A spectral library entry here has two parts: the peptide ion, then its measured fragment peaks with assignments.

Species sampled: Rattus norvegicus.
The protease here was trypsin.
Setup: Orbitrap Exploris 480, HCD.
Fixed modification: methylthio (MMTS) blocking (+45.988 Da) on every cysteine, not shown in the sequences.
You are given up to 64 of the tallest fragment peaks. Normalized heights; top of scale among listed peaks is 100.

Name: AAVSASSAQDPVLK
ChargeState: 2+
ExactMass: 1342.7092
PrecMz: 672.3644
mz: [115.0868, 129.0664, 129.1024, 130.0862, 131.0816, 143.0815, 147.1128, 159.0765, 169.0975, 169.1338, 172.0722, 187.1075, 188.1039, 197.1283, 199.0709, 200.1399, 212.1039, 216.0979, 228.1344, 230.1130, 240.1340, 242.1501, 258.1453, 260.1958, 283.1408, 284.1627, 301.1512, 311.1713, 329.1819, 343.2341, 355.2001, 370.1733, 382.2107, 388.1816, 400.2184, 427.1844, 444.2101, 454.2661, 456.3182, 471.2933, 570.3596, 571.3464, 664.3306, 682.3864, 685.3970, 699.4014, 700.4164, 770.4399, 772.4170, 821.3984, 857.4738, 883.4523, 901.4628, 926.4952, 944.5048, 1015.5439, 1016.4994, 1017.4813, 1080.5265, 1084.5631, 1085.5514, 1102.5734, 1129.5741, 1201.6516]
intensity: [11, 6, 6, 9, 5, 30, 25, 10, 7, 6, 5, 15, 5, 26, 7, 6, 5, 71, 5, 7, 10, 30, 6, 10, 22, 11, 12, 18, 22, 40, 6, 5, 10, 5, 6, 7, 6, 6, 64, 6, 7, 16, 5, 4, 5, 22, 7, 29, 28, 6, 43, 6, 28, 5, 98, 45, 72, 9, 5, 10, 7, 100, 42, 7]
annotation: ["a(2)", null, "y(1)-H2O", "y(1)-NH3", "int(SA-CO)", "b(2)", "y(1)", "int(SA)", "int(VS-H2O)", "int(PV-CO)", null, "int(VS)", null, "int(PV)", null, null, null, null, null, null, "int(AVS-H2O)", "b(3)", "int(AVS)", "y(2)", null, null, null, "b(4)-H2O", "b(4)", null, null, null, "b(5)-H2O", null, "b(5)", null, null, null, "y(4)", null, null, "y(5)", null, null, null, "y(6)", null, "y(7)", null, null, "y(8)", null, null, "y(9)-H2O", "y(9)", "y(10)", null, null, null, "y(11)-H2O", "y(11)-NH3", "y(11)", null, "y(12)"]
Estimated probability: 99%

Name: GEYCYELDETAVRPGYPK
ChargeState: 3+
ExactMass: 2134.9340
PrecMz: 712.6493
mz: [110.0712, 120.0808, 129.1022, 136.0757, 141.0659, 143.1179, 147.1127, 159.0763, 173.0924, 175.1192, 187.0712, 210.0868, 238.0827, 244.1294, 244.1654, 246.1557, 265.1177, 267.1156, 285.0723, 293.1134, 295.0775, 313.0675, 350.1346, 367.1246, 442.1026, 482.1519, 559.3034, 561.3038, 567.2392, 588.3117, 595.2355, 616.8181, 647.3228, 673.3592, 703.8335, 708.3194, 717.3710, 718.3874, 728.8730, 737.8803, 816.4729, 819.4114, 830.4367, 867.4351, 868.4346, 887.5106, 893.9110, 943.5162, 952.3984, 975.4415, 981.5129, 988.5593, 989.5425, 1009.4433, 1010.4428, 1058.5472, 1117.6029, 1128.5746, 1179.5238, 1187.5870, 1214.5637, 1232.6260, 1345.7120, 1394.6643]
intensity: [6, 8, 7, 100, 13, 6, 6, 23, 6, 5, 24, 4, 7, 5, 21, 12, 5, 4, 22, 10, 5, 13, 15, 8, 6, 19, 7, 11, 6, 5, 13, 11, 3, 23, 7, 5, 14, 4, 8, 26, 6, 40, 19, 6, 9, 9, 31, 6, 4, 19, 6, 12, 6, 4, 4, 12, 9, 5, 5, 6, 5, 19, 7, 4]
annotation: [null, null, "y(1)-H2O", "Y immonium", null, null, "y(1)", "a(2)", "int(TA)", null, "b(2)", null, null, null, "y(2)", null, "int(EY-CO)", null, "int(YC-CO)", "int(EY)", null, "int(YC)", "b(3)", null, null, null, "y(10)++", "y(5)", null, null, null, "y(11)++", null, "y(12)++", null, null, null, null, "y(13)-H2O++", "y(13)++", "y(7)", "y(14)++", null, null, null, "y(8)", "y(15)++", null, null, "y(16)++", null, "y(9)", null, null, null, null, "y(10)", null, null, null, null, "y(11)", "y(12)", null]
Estimated probability: 99%

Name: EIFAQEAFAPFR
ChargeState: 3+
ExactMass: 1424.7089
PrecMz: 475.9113
mz: [110.0715, 114.0549, 120.0807, 129.0661, 129.1025, 136.0758, 147.1130, 158.0930, 173.1285, 175.1185, 191.1179, 197.1290, 199.1812, 200.1033, 201.1245, 205.0973, 207.1122, 210.1236, 215.1387, 217.1343, 219.1133, 225.1245, 236.1390, 241.0822, 243.1328, 245.1290, 245.6429, 249.1593, 258.1088, 302.1487, 312.1191, 322.1880, 329.1454, 347.1720, 348.1584, 361.1999, 372.1937, 390.2027, 401.2299, 402.2136, 419.2401, 443.2268, 459.1879, 461.2415, 473.2448, 474.2419, 489.2539, 490.2765, 547.2561, 571.2944, 589.2969, 602.3422, 633.4064, 637.3452, 639.3594, 700.3345, 707.3793, 708.3845, 718.3424, 765.4044, 789.3830, 819.4239, 836.4502, 837.4313]
intensity: [2, 2, 100, 4, 4, 22, 2, 3, 2, 15, 9, 12, 2, 6, 3, 3, 3, 17, 15, 2, 8, 3, 2, 6, 8, 3, 2, 2, 7, 2, 3, 6, 8, 8, 4, 3, 10, 7, 2, 9, 53, 7, 3, 5, 2, 3, 7, 36, 3, 3, 3, 11, 2, 56, 4, 7, 2, 17, 9, 4, 2, 2, 3, 10]
annotation: [null, null, "F immonium", null, null, null, null, "y(1)-NH3", null, "y(1)", "int(FA-CO)", null, null, "int(AQ)", null, null, null, "y(3)++", "a(2)", "int(PF-CO)", "int(FA)", "b(2)-H2O", null, null, "b(2)", "int(PF)", "y(4)++", null, "int(QE)", null, null, "y(2)", "int(AQE)", "int(FAQ)", "int(EAF)", null, "b(3)-H2O", "b(3)", "y(3)-H2O", "y(3)-NH3", "y(3)", "b(4)-H2O", null, "b(4)", null, "y(8)-H2O++", null, "y(4)", null, "b(5)-H2O", "b(5)", null, null, "y(5)", null, "b(6)-H2O", null, "y(6)", "b(6)", null, "b(7)", "y(7)-H2O", null, "y(7)"]
Estimated probability: 99%